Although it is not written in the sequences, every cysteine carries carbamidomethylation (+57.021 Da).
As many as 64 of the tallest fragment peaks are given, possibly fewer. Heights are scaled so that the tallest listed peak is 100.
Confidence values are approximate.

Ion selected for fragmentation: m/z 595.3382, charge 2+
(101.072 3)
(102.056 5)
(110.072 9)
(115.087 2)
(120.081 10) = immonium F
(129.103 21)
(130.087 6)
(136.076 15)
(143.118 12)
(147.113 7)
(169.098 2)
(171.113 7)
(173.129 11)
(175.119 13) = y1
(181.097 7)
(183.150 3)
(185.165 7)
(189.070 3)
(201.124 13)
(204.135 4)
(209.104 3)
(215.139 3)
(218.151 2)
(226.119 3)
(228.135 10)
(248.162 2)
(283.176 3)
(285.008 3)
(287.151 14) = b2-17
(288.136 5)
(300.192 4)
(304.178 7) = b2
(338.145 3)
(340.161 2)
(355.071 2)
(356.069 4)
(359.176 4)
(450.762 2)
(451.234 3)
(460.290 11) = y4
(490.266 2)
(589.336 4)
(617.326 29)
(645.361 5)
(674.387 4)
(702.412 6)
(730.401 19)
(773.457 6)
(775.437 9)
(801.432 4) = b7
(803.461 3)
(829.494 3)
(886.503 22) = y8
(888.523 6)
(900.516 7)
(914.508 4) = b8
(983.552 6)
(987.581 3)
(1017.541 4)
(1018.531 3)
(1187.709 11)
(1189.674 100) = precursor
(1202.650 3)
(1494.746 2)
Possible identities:
1. FRPLTDALTR (almost certain)
Modifications: none
Intensity explained: 36%
Bonds covered: 5 of 9
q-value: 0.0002
Protein match: Lipophosphoglycan biosynthetic protein, putative (Tb03.28C22.1060, Q57W94)
Residues: 572-581
Taxon: Trypanosoma brucei
Order not shown by the fragments: F1-R2, P3-D6

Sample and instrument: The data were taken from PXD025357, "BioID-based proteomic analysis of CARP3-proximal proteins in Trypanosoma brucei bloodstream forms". Taxonomy: Trypanosoma brucei. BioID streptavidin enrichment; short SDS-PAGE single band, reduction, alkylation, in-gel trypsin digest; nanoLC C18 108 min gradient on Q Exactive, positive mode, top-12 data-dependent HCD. Experimental condition: material: cells; time: bloodstream form. The sample was digested using trypsin. The measurements were made on Q Exactive. Fragments with a clear isotope pattern were recalculated as singly charged ions.